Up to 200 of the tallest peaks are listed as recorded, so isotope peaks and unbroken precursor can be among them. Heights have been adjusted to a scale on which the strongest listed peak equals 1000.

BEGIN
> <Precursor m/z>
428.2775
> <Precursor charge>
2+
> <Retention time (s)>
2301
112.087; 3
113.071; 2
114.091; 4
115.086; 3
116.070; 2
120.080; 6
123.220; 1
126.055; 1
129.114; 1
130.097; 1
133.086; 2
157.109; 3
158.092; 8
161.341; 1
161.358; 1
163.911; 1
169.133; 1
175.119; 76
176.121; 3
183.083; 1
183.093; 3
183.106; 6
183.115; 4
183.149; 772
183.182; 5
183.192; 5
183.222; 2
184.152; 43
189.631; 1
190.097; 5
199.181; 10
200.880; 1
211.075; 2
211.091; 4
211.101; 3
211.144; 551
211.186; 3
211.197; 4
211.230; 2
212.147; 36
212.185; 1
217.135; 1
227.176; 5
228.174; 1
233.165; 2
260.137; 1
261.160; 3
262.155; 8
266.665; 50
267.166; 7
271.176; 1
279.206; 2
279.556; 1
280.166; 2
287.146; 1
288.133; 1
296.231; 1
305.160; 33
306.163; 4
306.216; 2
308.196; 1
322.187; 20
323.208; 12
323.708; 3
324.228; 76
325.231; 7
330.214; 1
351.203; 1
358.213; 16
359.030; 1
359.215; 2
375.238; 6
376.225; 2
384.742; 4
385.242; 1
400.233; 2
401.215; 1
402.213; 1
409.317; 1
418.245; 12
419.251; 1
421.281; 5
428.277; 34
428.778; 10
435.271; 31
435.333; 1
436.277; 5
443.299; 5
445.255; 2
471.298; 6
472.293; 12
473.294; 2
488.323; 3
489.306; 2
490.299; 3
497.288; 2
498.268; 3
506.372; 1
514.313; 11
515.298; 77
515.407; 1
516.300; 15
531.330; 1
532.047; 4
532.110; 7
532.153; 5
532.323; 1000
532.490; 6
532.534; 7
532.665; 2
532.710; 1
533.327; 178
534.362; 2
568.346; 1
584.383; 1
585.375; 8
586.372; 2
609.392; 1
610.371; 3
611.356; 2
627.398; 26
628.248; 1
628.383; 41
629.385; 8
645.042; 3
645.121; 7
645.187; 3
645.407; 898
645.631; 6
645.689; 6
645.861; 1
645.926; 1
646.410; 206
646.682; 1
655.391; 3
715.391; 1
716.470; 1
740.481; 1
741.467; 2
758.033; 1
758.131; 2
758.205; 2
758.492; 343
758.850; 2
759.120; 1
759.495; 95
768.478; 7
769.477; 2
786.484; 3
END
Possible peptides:
  PLIPLFR [0.70]
  PILPLFR [0.30]
The I/L forms fit the peaks equally well.
Precursor neutral mass: 854.540 Da
Fragment ions (best match): R-NH3 immonium 112.087; F immonium 120.080; R immonium 129.114; y1-H2O+ 157.109; y1-NH3+ 158.092; y1+ 175.119; y1+ isotope 176.121; a2+ 183.149; internal LI-CO 199.181; b2+ 211.144; internal LI 227.176; internal LF-CO 233.165; internal LF 261.160; y4++ 266.665; y4++ isotope 267.166; a3+ 296.231; y2-NH3+ 305.160; y2-NH3+ isotope 306.163; b3-H2O+ 306.216; y2+ 322.187; y5++ 323.208; y5++ isotope 323.708; b3+ 324.228; b3+ isotope 325.231; internal PLF 358.213; internal PLF isotope 359.215; y3-NH3+ 418.245; y3-NH3+ isotope 419.251; b4+ 421.281; parent++ 428.277; parent++ isotope 428.778; y3+ 435.271; y3+ isotope 436.277; internal IPLF 471.298; a5+ 506.372; y4-H2O+ 514.313; y4-NH3+ 515.298; y4-NH3+ isotope 516.300; y4+ 532.323; b5+ 534.362; y5-NH3+ 628.383; y5-NH3+ isotope 629.385; y5+ 645.407; y6-NH3+ 741.467; y6+ 758.492; y6+ isotope 759.495

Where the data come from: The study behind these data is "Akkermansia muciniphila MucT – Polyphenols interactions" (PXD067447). Organism: Akkermansia muciniphila ATCC BAA-835. Recorded for this sample: strain: MucT (ATCC BAA-835); material: cells; medium: basal medium; treatment: vehicle control; time: 21 h. Cleavage enzyme: trypsin. Measured on Orbitrap Exploris 480 (HCD).